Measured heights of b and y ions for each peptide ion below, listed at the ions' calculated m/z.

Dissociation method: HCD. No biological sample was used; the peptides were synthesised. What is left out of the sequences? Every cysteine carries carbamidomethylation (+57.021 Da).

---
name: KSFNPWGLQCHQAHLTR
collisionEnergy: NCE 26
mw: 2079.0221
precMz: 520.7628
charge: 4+
msms:
  175.119: 3  # y1+
  276.167: 2  # y2+
  299.177: 3  # y5++
  341.503: 1  # y8+++
  363.203: 3  # b3+
  363.206: 3  # y6++
  380.692: 4  # b6++
  384.189: 3  # y9+++
  389.251: 2  # y3+
  409.203: 1  # b7++
  421.884: 6  # y10+++
  431.736: 4  # y7++
  440.891: 5  # y11+++
  465.745: 1  # b8++
  477.246: 9  # b4+
  502.918: 1  # y12+++
  511.751: 9  # y8++
  526.310: 3  # y4+
  535.269: 23  # y13+++
  573.283: 3  # y14+++
  574.298: 17  # b5+
  575.780: 15  # y9++
  597.347: 3  # y5+
  622.306: 1  # y15+++
  632.322: 12  # y10++
  651.316: 2  # y16+++
  660.833: 100  # y11++
  725.405: 3  # y6+
  753.873: 7  # y12++
  760.378: 3  # b6+
  802.399: 11  # y13++
  817.399: 10  # b7+
  859.421: 2  # y14++
  862.464: 2  # y7+
  930.483: 2  # b8+
  1022.495: 1  # y8+
  1058.542: 1  # b9+

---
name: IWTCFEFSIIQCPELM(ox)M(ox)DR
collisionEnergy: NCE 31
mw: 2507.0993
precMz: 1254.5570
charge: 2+
msms:
  175.119: 30  # y1+
  290.146: 10  # y2+
  300.171: 47  # b2+
  401.218: 19  # b3+
  561.249: 9  # b4+
  584.217: 41  # y4+
  697.301: 23  # y5+
  708.317: 14  # b5+
  826.343: 4  # y6+
  837.360: 20  # b6+
  923.396: 100  # y7+
  984.428: 18  # b7+
  1054.451: 24  # y16++
  1071.460: 10  # b8+
  1083.427: 55  # y8+
  1184.544: 5  # b9+
  1211.485: 53  # y9+
  1324.569: 50  # y10+
  1437.653: 12  # y11+
  1524.686: 16  # y12+
  1671.754: 4  # y13+

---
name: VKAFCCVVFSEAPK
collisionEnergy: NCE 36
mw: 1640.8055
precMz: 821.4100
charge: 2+
msms:
  147.113: 36  # y1+
  228.171: 23  # b2+
  244.166: 100  # y2+
  299.208: 20  # b3+
  315.203: 24  # y3+
  444.245: 4  # y4+
  531.277: 17  # y5+
  678.346: 24  # y6+
  766.337: 6  # b6+
  777.414: 30  # y7+
  865.406: 17  # b7+
  1036.513: 12  # y9+
  1196.544: 7  # y10+
  1414.649: 4  # y12+

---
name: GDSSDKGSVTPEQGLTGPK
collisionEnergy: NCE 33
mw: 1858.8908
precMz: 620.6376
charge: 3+
msms:
  147.113: 4  # y1+
  173.056: 6  # b2+
  244.166: 8  # y2+
  260.088: 5  # b3+
  301.187: 14  # y3+
  350.703: 1  # y7++
  402.235: 17  # y4+
  462.147: 5  # b5+
  463.751: 100  # y9++
  467.709: 9  # b10++
  514.275: 12  # y10++
  515.319: 5  # y5+
  572.340: 39  # y6+
  590.242: 6  # b6+
  647.263: 5  # b7+
  673.297: 1  # b14++
  700.399: 48  # y7+
  734.295: 22  # b8+
  829.441: 35  # y8+
  833.364: 33  # b9+
  844.429: 3  # y17++
  926.494: 96  # y9+
  934.411: 19  # b10+
  1027.542: 5  # y10+

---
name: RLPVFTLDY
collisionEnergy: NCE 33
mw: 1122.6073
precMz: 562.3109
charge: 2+
msms:
  182.081: 66  # y1+
  270.192: 12  # b2+
  297.108: 59  # y2+
  307.195: 1  # b5++
  357.719: 10  # b6++
  367.245: 1  # b3+
  410.192: 4  # y3+
  466.314: 49  # b4+
  511.240: 1  # y4+
  613.382: 65  # b5+
  714.430: 77  # b6+
  827.514: 56  # b7+
  942.541: 100  # b8+

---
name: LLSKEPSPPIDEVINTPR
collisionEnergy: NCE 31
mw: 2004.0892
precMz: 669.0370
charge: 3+
msms:
  175.119: 14  # y1+
  227.175: 43  # b2+
  272.172: 11  # y2+
  373.219: 9  # y3+
  426.745: 20  # b8++
  475.271: 9  # b9++
  487.262: 48  # y4+
  571.345: 26  # b5+
  577.314: 11  # y10++
  589.327: 7  # b11++
  600.346: 84  # y5+
  625.841: 100  # y11++
  653.848: 10  # b12++
  699.415: 35  # y6+
  717.883: 7  # y13++
  755.430: 39  # b7+
  828.457: 33  # y7+
  852.483: 6  # b8+
  889.968: 29  # y16++
  943.484: 83  # y8+
  946.510: 5  # y17++
  1056.568: 21  # y9+
  1062.619: 6  # b10+
  1153.621: 34  # y10+
  1250.674: 12  # y11+
  1434.759: 11  # y13+

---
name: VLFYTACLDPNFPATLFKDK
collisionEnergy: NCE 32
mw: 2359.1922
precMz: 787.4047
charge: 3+
msms:
  147.113: 7  # y1+
  213.160: 100  # b2+
  262.140: 13  # y2+
  360.228: 30  # b3+
  390.235: 15  # y3+
  460.266: 18  # y8++
  523.292: 3  # b4+
  533.800: 4  # y9++
  537.303: 20  # y4+
  624.339: 3  # b5+
  639.348: 34  # y11++
  650.387: 12  # y5+
  695.376: 3  # b6+
  696.862: 4  # y12++
  751.435: 15  # y6+
  753.404: 5  # y13++
  822.472: 9  # y7+
  833.419: 19  # y14++
  855.407: 3  # b7+
  868.937: 21  # y15++
  919.525: 90  # y8+
  1000.993: 24  # y17++
  1066.593: 15  # y9+
  1074.527: 23  # y18++
  1083.518: 7  # b9+
  1131.069: 3  # y19++
  1180.636: 7  # y10+
  1277.689: 89  # y11+
  1392.716: 18  # y12+
  1505.800: 9  # y13+
  1665.830: 3  # y14+

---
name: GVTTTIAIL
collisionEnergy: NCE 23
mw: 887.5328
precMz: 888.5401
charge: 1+
msms:
  245.186: 2  # y2+
  258.145: 2  # b3+
  316.223: 1  # y3+
  359.193: 2  # b4+
  429.307: 5  # y4+
  460.240: 13  # b5+
  530.355: 5  # y5+
  573.324: 42  # b6+
  631.403: 3  # y6+
  644.361: 96  # b7+
  732.450: 3  # y7+
  757.445: 100  # b8+

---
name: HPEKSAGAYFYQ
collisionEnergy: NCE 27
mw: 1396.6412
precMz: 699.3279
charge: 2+
msms:
  147.076: 65  # y1+
  235.119: 25  # b2+
  310.140: 100  # y2+
  364.162: 2  # b3+
  389.696: 1  # b8++
  457.208: 17  # y3+
  471.227: 15  # b9++
  492.257: 1  # b4+
  544.762: 49  # b10++
  579.289: 2  # b5+
  620.271: 6  # y4+
  626.293: 39  # b11++
  630.798: 30  # y11++
  650.326: 4  # b6+
  691.309: 6  # y5+
  707.347: 6  # b7+
  748.330: 1  # y6+
  778.384: 13  # b8+
  819.367: 1  # y7+
  906.399: 2  # y8+
  941.448: 24  # b9+
  1088.516: 43  # b10+
  1163.537: 10  # y10+
  1251.579: 20  # b11+
  1260.589: 19  # y11+